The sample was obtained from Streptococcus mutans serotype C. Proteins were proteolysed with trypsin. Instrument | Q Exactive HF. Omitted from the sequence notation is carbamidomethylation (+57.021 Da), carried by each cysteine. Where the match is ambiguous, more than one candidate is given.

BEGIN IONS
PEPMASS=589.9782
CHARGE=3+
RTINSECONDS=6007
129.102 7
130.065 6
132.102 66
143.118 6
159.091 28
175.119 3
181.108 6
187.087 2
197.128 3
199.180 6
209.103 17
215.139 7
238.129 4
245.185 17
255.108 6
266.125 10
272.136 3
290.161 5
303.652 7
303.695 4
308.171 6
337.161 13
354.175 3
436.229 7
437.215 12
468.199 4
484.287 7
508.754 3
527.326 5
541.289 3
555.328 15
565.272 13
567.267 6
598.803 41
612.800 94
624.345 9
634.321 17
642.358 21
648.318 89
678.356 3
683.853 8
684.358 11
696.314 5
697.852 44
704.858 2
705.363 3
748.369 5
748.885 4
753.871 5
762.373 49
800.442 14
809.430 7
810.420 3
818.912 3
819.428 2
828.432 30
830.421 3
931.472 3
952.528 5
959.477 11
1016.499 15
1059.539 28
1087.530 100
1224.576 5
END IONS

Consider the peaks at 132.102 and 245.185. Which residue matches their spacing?
The two peaks differ by 113.083; this matches leucine or isoleucine (L/I), residue mass 113.084.

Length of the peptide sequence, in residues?
The peptide has 16 residues.

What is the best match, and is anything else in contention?
DRVIASWMGAHAVELL
Conf.: almost certain, 99%
Close rivals: none in contention

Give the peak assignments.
[(132.102, "y1+"), (159.091, "Imm-W"), (181.108, "internal-AH-CO"), (209.103, "internal-AH"), (245.185, "y2+"), (255.108, "b2-NH3+"), (266.125, "internal-GAH"), (272.136, "b2+"), (308.171, "internal-HAV"), (337.161, "internal-GAHA"), (354.175, "b3-NH3+"), (437.215, "internal-HAVE"), (484.287, "b4+"), (508.754, "b9++"), (527.326, "a5+"), (555.328, "b5+"), (612.800, "b11++"), (624.345, "b6-H2O+"), (642.358, "b6+"), (648.318, "b12++"), (697.852, "b13++"), (753.871, "b14-NH3++"), (762.373, "b14++"), (800.442, "a7+"), (810.420, "b7-H2O+"), (818.912, "b15++"), (828.432, "b7+"), (959.477, "b8+"), (1016.499, "b9+"), (1059.539, "a10+"), (1087.530, "b10+"), (1224.576, "b11+")]

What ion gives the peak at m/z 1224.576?
That's b11+ at m/z 1224.576, in other words the first 11 residues (DRVIASWMGAH), charge 1+.

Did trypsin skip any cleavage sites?
The missed-cleavage count is 1, with no cut after R2.

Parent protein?
ATP-dependent 6-phosphofructokinase (pfkA, Q8DTX6), residues 262 to 277.